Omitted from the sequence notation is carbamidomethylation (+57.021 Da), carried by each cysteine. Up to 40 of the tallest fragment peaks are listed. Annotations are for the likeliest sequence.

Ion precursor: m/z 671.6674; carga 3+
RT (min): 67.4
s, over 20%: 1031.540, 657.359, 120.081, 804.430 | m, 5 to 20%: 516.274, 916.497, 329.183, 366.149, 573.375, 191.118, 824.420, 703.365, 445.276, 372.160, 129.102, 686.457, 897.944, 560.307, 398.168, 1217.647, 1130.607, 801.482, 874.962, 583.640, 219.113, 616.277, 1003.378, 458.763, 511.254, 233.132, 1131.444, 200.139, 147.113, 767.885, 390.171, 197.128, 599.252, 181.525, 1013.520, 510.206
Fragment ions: 120.081 -> F immonium; 129.102 -> y1-H2O; 147.113 -> y1; 191.118 -> a2; 219.113 -> b2; 366.149 -> b3; 372.160 -> internal-M[+15.9949]LE-H2O; 390.171 -> internal-M[+15.9949]LE; 458.763 -> y8(2+); 516.274 -> y9(2+); 573.375 -> y5; 686.457 -> y6; 703.365 -> y13(2+); 767.885 -> y14(2+); 801.482 -> y7; 824.420 -> y15(2+); 897.944 -> y16(2+); 1013.520 -> y9-H2O; 1031.540 -> y9; 1130.607 -> y10; 1217.647 -> y11
Likeliest peptide: FAM[+15.9949]LETSSVDDDLANLKK
Confidence in the match: firm
Modified residues: oxidation on M3
Error: +1.6 ppm
Cleavages seen: 12 of 17
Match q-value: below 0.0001
Taxon: Pisum sativum
Residues whose order the peaks leave open: F1-A2, T6-S7, A14-K17

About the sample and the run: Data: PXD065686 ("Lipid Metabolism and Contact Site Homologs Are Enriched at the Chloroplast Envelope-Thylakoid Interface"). Source species: Lathyrus oleraceus. Sample details: material: chloroplast membrane fraction; extract: sucrose gradient membrane fraction, in-gel tryptic digest. Enzymatic digestion was performed using trypsin. The experiment used Orbitrap Eclipse as its mass spectrometer.